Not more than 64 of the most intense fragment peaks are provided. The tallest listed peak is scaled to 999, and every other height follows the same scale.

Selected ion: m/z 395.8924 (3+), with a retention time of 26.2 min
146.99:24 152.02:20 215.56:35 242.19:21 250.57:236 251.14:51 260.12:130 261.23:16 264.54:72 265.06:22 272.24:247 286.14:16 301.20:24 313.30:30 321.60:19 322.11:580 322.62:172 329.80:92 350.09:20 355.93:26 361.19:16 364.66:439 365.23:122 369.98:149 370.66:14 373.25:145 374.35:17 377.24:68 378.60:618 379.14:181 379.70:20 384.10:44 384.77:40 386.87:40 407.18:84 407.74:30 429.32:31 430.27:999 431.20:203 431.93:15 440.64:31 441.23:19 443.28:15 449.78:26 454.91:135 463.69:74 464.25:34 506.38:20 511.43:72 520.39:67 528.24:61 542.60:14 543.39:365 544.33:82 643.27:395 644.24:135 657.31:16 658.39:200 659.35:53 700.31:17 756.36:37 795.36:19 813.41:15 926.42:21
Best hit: MERMHKLLK
Conf.: 0.90
Could also be: EENLRLQRK (0.05)
More than one sequence is compatible with the scan.
Mods: none; Elemental formula: C51H92N16O12S2; Mass error: +2.7 ppm; Intensity explained: 13%; Backbone bonds with an ion: 4 of 8; Order not fixed by the main ion series: M1-H5
Peak assignments, assuming the first:
  146.99 y1
  251.14 y4(2+)
  260.12 y2
  272.24 b6(3+)
  373.25 y3
  374.35 y3 M+1
  407.18 b6(2+)
  454.91 b7-18(2+) or y7-17(2+)
  520.39 b8(2+)
  813.41 b6
  926.42 b7

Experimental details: The sample was obtained from Homo sapiens. The study asks which serum proteins travel with IgA1 in circulating immune complexes in IgA nephropathy. Serum IgA1 from patients and healthy controls was purified and separated by size exclusion chromatography into three molecular forms: immune complexes, polymeric IgA1 and monomeric IgA1. Each form was proteolytically digested and its proteome profiled by LC-MS. The sample: material: blood serum; extract: polymeric IgA1 fraction. The protease used was trypsin. Acquisition was done on LTQ Orbitrap Velos. The fragment scans are low resolution (about ±0.5 m/z).